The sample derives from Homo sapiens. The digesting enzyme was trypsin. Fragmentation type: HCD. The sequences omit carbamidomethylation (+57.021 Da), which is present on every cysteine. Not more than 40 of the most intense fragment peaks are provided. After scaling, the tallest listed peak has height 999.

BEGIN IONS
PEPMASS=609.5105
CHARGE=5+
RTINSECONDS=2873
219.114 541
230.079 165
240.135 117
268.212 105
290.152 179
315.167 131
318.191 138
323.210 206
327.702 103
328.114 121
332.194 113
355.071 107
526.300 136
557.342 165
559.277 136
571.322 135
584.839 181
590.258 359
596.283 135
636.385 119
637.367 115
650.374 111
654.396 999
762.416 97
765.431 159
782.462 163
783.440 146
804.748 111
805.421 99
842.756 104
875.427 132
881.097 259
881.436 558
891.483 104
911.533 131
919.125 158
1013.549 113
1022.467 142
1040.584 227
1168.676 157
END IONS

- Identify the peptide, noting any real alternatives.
  FAALDNEEEDKEEEIIKEKEPPKQGK
Certainty: 99%
Other contenders: n/a

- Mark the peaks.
  y6 654.396 | y22+++ 13C 881.436 | b2 219.114 | y22+++ 881.097 | y9 1040.584 | internal PPK 323.210 | y10++ 584.839 | b3 290.152 | y5 557.342 | internal DN 230.079 | y7-H2O 765.431 | y10 1168.676 | y7 783.440 | y8 911.533 | y3-NH3 315.167 | y16+++ 637.367 | y3 332.194 | y20+++ 804.748 | y21+++ 842.756 | y15++ 891.483 | y6++ 327.702

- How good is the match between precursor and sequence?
  From the calculated m/z, 609.5079, an error of +4.2 ppm follows.